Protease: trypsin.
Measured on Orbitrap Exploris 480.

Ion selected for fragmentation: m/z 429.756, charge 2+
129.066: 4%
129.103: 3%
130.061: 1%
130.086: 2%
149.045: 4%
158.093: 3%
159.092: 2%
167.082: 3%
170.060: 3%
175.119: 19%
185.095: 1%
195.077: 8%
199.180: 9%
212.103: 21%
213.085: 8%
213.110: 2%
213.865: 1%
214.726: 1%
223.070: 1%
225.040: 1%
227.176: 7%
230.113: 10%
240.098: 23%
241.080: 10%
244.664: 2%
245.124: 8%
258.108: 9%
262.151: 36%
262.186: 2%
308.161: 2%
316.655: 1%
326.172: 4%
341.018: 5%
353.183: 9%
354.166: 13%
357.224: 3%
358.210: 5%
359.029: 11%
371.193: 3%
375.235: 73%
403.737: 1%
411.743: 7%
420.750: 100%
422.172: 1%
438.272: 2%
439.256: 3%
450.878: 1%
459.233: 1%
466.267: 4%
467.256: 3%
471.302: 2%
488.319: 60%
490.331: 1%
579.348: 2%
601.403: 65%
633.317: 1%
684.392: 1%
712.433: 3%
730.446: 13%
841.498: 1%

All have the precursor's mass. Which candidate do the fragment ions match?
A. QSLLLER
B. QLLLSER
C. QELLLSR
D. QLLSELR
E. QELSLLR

Best fit: C

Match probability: 0.99
What each peak is: 175.119 = y1; 262.151 = y2; 375.235 = y3; 488.319 = y4; 244.664 = y4²⁺; 601.403 = y5; 730.446 = y6; 258.108 = b2; 371.193 = b3; 684.392 = b6; 158.093 = y1-NH3; 245.124 = y2-NH3; 357.224 = y3-H2O; 358.210 = y3-NH3; 712.433 = y6-H2O; 240.098 = b2-H2O; 241.080 = b2-NH3; 353.183 = b3-H2O; 354.166 = b3-NH3; 466.267 = b4-H2O; 579.348 = b5-H2O; 230.113 = a2; 420.750 = parent-H2O²⁺; 199.180 = int. LL-CO; 227.176 = int. LL